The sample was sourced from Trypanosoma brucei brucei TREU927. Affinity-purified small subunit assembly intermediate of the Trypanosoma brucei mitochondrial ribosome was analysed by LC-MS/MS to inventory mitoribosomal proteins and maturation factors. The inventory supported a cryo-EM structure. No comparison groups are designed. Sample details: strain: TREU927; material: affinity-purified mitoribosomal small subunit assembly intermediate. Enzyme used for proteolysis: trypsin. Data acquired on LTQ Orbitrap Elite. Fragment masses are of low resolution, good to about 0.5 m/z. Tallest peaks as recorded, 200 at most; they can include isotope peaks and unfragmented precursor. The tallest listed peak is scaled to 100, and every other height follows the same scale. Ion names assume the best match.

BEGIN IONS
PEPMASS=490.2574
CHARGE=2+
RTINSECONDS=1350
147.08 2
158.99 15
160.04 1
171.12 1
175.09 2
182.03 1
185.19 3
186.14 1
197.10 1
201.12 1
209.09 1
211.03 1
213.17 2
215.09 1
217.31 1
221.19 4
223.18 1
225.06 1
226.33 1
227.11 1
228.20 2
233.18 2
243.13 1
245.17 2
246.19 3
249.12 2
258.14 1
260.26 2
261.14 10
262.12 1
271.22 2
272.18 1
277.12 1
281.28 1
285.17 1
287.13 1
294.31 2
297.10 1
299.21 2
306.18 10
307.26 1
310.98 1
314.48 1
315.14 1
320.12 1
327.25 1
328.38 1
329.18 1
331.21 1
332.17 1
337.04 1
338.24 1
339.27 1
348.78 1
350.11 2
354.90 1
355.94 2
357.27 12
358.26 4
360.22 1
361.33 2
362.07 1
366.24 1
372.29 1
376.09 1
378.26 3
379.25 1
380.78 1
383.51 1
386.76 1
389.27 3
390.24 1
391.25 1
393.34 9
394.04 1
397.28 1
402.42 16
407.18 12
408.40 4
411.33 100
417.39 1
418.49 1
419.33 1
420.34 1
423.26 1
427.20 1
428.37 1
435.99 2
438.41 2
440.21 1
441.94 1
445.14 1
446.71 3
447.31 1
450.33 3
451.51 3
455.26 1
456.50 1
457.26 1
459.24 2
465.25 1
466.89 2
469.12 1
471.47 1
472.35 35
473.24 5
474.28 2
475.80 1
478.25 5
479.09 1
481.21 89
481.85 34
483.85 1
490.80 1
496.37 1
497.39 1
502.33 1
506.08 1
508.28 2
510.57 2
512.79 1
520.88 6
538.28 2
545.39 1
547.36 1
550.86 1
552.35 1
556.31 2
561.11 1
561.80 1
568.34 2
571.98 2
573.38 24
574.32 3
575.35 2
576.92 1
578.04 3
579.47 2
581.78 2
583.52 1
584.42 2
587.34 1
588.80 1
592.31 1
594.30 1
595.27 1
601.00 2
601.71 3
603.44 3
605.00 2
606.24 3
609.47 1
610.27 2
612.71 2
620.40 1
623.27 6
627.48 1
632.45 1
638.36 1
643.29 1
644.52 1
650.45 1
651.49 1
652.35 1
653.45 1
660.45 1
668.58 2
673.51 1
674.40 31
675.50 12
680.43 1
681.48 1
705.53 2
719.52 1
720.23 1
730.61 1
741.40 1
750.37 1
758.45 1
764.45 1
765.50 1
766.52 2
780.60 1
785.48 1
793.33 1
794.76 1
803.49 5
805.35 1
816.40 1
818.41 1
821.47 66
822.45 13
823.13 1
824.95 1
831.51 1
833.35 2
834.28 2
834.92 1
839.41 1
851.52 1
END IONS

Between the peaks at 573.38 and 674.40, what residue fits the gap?
Between the peaks lies a gap of 101.02, matching threonine (T), for which the residue mass is 101.05.

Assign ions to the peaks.
y(7) 2+ 411.33
precursor-H2O 2+ 481.21
y(7) 821.47
y(4) 472.35
y(6) 674.40
y(5) 573.38
y(7)-H2O 2+ 402.42
b(2) 158.99
y(7) 13C 822.45
b(4) 407.18
y(6) 13C 675.50
y(3) 357.27
b(3) 306.18
b(6) 623.27
y(7)-H2O 803.49
y(4) 13C 473.24
y(3) 13C 358.26
b(4)-H2O 389.27
y(5) 13C 574.32
y(2) 260.26
b(4)-H2O 13C 390.24

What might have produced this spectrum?
1. SAFTTDPLK | very high, 99%